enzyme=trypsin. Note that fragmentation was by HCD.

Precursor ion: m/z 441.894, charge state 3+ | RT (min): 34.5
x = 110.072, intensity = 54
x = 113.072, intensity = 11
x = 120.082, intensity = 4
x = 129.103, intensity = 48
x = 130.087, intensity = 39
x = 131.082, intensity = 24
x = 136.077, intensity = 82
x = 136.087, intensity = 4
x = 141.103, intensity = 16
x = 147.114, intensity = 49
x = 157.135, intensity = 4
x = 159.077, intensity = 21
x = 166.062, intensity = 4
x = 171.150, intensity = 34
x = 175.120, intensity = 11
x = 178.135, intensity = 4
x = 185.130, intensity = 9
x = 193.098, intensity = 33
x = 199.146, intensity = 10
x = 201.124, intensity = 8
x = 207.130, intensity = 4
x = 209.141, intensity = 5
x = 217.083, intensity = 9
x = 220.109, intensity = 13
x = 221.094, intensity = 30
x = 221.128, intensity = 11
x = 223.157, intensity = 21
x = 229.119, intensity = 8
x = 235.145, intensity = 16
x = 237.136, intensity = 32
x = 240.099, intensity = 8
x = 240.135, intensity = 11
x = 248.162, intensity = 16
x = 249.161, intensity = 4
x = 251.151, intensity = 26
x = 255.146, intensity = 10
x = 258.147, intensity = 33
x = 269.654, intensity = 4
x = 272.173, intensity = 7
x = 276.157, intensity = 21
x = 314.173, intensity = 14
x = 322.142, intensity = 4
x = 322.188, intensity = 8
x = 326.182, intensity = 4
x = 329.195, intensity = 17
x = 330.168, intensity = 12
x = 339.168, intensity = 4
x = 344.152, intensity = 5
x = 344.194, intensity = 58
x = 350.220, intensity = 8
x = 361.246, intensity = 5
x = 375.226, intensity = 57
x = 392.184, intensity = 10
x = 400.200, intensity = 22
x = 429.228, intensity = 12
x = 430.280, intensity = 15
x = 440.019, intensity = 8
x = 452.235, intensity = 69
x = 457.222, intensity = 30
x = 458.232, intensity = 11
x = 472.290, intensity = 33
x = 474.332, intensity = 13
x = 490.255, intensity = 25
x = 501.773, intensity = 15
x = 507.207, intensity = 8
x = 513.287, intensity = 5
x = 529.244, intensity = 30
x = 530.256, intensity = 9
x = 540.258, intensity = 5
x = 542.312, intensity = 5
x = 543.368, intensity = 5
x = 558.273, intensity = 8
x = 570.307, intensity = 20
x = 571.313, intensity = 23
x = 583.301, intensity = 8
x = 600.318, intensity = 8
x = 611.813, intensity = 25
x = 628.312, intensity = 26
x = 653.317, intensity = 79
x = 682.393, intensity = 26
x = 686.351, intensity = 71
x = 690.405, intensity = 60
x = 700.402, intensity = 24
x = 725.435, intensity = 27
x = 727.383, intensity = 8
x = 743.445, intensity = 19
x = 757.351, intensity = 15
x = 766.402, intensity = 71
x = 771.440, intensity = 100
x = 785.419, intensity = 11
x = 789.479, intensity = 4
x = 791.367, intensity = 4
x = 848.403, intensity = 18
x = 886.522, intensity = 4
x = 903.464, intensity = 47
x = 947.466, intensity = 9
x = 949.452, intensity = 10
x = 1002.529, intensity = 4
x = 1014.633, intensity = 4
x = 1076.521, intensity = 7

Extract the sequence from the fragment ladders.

From precursor m/z 441.894 and charge 3+, the neutral mass comes to 1322.660 Da.

With water plus a proton (19.018) as the starting point, the y ladder from the C-terminus reads:
y1 147.114: +128.096 = K
y2 276.157: +129.043 = E
y3 375.226: +99.069 = V
y4 490.255: +115.029 = D
y5 653.317: +163.062 = Y
y6 766.402: +113.085 = L/I
y7 903.464: +137.062 = H
y8 1002.529: +99.065 = V
Going from the last y ion to the whole peptide (MH+): 321.14 = a stretch of undetermined residues

b series | from N-terminus | start H+ (1.007):
b2 159.077: +158.070 = a gap that fits A + S, or G + T (order open)
b3 322.142: +163.065 = Y
b5 558.273: +236.131 = a gap that fits H + V (order open)
b 949.452: +391.179 = a stretch of undetermined residues
From the last b ion to the whole peptide (MH+ - H2O): 356.20 = a stretch of undetermined residues

Combined: [gap 158.070]YVHLYDVEK. These steps give only the mass of each gap. L = Leu or Ile.

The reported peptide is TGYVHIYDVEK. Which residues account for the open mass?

TG accounts for the 158.070 gap (calc. 158.069).
Whole peptide: calculated 1322.651 Da, measured 1322.660.

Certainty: 99%
Ion assignments: 147.114 = y1, 276.157 = y2, 375.226 = y3, 490.255 = y4, 653.317 = y5, 766.402 = y6, 903.464 = y7, 452.235 = y7²⁺, 1002.529 = y8, 501.773 = y8²⁺, 583.301 = y9²⁺, 611.813 = y10²⁺, 159.077 = b2, 322.142 = b3, 558.273 = b5, 949.452 = b8, 129.103 = y1-H2O, 130.087 = y1-NH3, 258.147 = y2-H2O, 540.258 = b5-H2O, 131.082 = a2, 350.220 = internal VHI, 392.184 = internal IYD, 400.200 = internal YVH, 457.222 = internal GYVH, 513.287 = internal YVHI, 529.244 = internal HIYD, 110.072 = immonium H, 136.077 = immonium Y